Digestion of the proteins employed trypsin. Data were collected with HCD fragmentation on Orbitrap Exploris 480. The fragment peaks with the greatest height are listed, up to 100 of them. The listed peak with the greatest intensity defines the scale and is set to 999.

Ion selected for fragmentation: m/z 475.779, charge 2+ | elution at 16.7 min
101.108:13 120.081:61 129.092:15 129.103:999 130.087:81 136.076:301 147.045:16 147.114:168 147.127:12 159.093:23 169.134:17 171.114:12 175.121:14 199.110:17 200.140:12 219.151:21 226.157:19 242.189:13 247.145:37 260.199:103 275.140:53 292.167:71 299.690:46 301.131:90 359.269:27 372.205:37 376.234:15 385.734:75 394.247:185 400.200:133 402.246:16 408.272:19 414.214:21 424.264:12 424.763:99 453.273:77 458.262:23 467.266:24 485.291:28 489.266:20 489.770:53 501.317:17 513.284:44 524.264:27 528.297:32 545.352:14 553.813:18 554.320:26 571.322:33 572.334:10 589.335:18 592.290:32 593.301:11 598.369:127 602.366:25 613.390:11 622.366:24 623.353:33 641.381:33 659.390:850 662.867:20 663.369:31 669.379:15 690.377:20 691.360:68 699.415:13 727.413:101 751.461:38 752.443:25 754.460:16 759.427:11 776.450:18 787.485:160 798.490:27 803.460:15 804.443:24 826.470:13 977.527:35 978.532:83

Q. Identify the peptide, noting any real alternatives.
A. YKGGWVLK
Est. probability: 0.99

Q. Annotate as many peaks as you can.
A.
147.114  y1
260.199  y2
359.269  y3
545.352  y4
602.366  y5
659.390  y6
787.485  y7
394.247  y7²⁺
292.167  b2
592.290  b5
691.360  b6
804.443  b7
129.103  y1-H2O
130.087  y1-NH3
242.189  y2-H2O
385.734  y7-NH3²⁺
275.140  b2-NH3
663.369  a6
776.450  a7
467.266  parent-NH3²⁺
301.131  int(GGW)
400.200  int(GGWV)
101.108  immonium K
136.076  immonium Y
159.093  immonium W
Probably mixed in: RVVESVGVPVQVR [z=3] - y1 175.121, y3 402.246, y4 501.317, b5 571.322, y5 598.369, b7 727.413, y7 754.460